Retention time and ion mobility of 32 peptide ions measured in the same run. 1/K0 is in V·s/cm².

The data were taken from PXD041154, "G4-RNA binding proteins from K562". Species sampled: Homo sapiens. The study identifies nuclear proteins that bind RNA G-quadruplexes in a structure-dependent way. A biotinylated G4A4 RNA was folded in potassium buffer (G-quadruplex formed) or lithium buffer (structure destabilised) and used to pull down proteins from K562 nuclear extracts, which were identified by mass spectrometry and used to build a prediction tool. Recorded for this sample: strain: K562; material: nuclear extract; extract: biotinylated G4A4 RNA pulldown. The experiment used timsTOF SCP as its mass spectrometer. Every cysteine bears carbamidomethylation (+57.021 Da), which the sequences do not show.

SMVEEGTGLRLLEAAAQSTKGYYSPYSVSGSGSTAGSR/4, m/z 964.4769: 38.1 min, 1/K0 1.176
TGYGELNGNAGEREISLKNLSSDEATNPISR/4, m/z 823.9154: 26.2 min, 1/K0 1.027
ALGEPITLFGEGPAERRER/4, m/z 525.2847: 26.5 min, 1/K0 0.808
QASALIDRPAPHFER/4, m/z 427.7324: 17.5 min, 1/K0 0.805
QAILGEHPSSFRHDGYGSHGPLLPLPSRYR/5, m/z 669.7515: 22.6 min, 1/K0 0.931
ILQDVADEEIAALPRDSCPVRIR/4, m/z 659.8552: 29.6 min, 1/K0 0.890
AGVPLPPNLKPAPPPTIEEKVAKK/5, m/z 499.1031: 21.7 min, 1/K0 0.823
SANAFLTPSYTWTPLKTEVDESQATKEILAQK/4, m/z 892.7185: 36.1 min, 1/K0 1.098
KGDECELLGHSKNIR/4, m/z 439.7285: 12.9 min, 1/K0 0.738
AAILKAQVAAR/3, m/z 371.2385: 13.3 min, 1/K0 0.741
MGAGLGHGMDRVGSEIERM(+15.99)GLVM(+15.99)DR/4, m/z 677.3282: 23.6 min, 1/K0 0.895
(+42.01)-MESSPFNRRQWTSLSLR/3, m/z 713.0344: 31.6 min, 1/K0 0.910
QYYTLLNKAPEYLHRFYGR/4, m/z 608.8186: 31.6 min, 1/K0 0.855
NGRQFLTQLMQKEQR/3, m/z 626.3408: 24.8 min, 1/K0 0.899
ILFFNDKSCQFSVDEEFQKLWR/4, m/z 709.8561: 41.9 min, 1/K0 0.920
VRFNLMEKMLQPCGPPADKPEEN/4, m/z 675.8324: 29.6 min, 1/K0 0.792
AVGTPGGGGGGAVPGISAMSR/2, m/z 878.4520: 23.0 min, 1/K0 1.051
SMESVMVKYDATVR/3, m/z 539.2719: 24.6 min, 1/K0 0.851
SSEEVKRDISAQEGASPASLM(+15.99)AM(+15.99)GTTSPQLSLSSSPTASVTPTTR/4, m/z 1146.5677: 31.1 min, 1/K0 0.972
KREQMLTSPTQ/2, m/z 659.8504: 11.8 min, 1/K0 0.918
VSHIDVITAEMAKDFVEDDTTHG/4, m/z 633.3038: 35.1 min, 1/K0 0.872
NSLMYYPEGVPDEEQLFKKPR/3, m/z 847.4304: 29.7 min, 1/K0 0.960
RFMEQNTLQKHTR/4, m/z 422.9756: 10.1 min, 1/K0 0.711
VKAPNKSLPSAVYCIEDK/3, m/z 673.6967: 20.1 min, 1/K0 0.847
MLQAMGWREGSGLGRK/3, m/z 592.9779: 20.4 min, 1/K0 0.871
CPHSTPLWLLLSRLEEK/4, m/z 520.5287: 41.0 min, 1/K0 0.802
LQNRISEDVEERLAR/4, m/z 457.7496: 21.6 min, 1/K0 0.760
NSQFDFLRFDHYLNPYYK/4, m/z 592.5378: 37.7 min, 1/K0 0.862
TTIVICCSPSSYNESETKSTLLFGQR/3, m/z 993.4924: 29.5 min, 1/K0 1.031
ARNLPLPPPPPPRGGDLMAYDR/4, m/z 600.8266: 23.9 min, 1/K0 0.896
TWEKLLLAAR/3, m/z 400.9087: 30.1 min, 1/K0 0.739
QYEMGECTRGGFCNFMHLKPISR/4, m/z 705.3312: 27.4 min, 1/K0 0.923